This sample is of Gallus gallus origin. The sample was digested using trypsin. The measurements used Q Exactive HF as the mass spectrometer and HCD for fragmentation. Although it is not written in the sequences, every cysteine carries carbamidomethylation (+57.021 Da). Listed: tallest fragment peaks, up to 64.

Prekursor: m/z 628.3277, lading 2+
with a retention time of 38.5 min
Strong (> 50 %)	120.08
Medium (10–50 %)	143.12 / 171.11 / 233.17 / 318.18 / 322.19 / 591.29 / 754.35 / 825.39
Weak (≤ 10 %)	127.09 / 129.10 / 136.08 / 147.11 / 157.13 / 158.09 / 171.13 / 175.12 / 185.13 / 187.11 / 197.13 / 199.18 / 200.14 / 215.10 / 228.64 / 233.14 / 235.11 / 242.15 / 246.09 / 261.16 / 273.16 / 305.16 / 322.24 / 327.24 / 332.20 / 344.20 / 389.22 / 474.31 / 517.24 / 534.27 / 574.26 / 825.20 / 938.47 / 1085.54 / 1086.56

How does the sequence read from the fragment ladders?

For precursor m/z 628.3277 and charge 2+: neutral mass 1254.641 Da.

y series from the C-terminal end, starting value H2O + H+ (19.018):
y1 175.12: +156.10 = R
y2 322.19: +147.07 = F
y4 534.27: +212.08 = tentatively D + P, order unknown
y5 591.29: +57.02 = G
y6 754.35: +163.06 = Y
y7 825.39: +71.04 = A
y8 938.47: +113.08 = L/I
y9 1085.54: +147.07 = F
Gap between the last y ion and the whole peptide (MH+): 170.11 = tentatively A + V, or G + L/I, order unknown

For the b series, read from the N-terminus and start from a proton (1.007):
b2 171.11: +170.10 = tentatively A + V, or G + L/I, order unknown
b3 318.18: +147.07 = F

These singly charged ions give only part of the sequence: (170.10 Da)FLAYG(212.08 Da)FR. Any L could be I.

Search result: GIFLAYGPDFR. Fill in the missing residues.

The gap of 170.10 is GI, calculated 170.106.
The gap of 212.08 is PD, calculated 212.080.
Total: 1254.640 Da calculated, 1254.641 Da from the precursor.

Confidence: 0.99
Interpreted peaks: 175.12 is y1, 322.19 is y2, 534.27 is y4, 591.29 is y5, 754.35 is y6, 825.39 is y7, 938.47 is y8, 1085.54 is y9, 171.11 is b2, 318.18 is b3, 158.09 is y1-NH3, 305.16 is y2-NH3, 517.24 is y4-NH3, 574.26 is y5-NH3, 143.12 is a2, 157.13 is int(LA-CO), 185.13 is int(LA), 233.17 is int(IF-CO), 235.11 is int(AY), 261.16 is int(IF), 332.20 is int(FLA), 120.08 is Imm-F, 136.08 is Imm-Y